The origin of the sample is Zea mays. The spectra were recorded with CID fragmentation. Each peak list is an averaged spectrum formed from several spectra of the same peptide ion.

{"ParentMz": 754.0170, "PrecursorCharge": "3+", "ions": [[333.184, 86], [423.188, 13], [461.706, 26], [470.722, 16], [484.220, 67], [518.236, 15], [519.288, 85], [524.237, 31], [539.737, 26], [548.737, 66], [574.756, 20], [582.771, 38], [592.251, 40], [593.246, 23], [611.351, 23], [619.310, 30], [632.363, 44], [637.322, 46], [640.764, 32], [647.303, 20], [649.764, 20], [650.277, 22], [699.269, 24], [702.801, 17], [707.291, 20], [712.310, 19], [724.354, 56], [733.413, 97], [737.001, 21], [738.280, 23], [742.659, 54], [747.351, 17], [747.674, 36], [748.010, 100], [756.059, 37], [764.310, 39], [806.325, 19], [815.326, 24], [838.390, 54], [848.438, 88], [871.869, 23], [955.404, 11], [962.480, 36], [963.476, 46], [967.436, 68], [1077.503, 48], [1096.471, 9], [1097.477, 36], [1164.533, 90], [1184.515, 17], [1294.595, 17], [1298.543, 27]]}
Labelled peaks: 333.184 [y2], 519.288 [y4], 632.363 [y5], 733.413 [y6], 848.438 [y7], 962.480 [y8], 1077.503 [y9], 1164.533 [y10], 582.771 [y10^2], 647.303 [y11^2], 423.188 [b4], 524.237 [b5], 637.322 [b6], 724.354 [b7], 838.390 [b8], 967.436 [b9], 484.220 [b9^2], 1096.471 [b10], 548.737 [b10^2], 592.251 [b11^2], 1298.543 [b12], 649.764 [b12^2], 764.310 [b14^2], 702.801 [y12-18^2], 619.310 [b6-18], 539.737 [b10-18^2], 640.764 [b12-18^2], 806.325 [b15-17^2], 955.404 [b18-18^2], 748.010 [prec-18^3]
Assignment: LDGHTLSNEESDNDTLSVWK
Match confidence: secure
Could also be: none
Modified residues: none
Formula: C95H146N26O38
Calculated mass: 2259.0291 Da
Order not shown by the fragments: L1-H4, S17-V18, W19-K20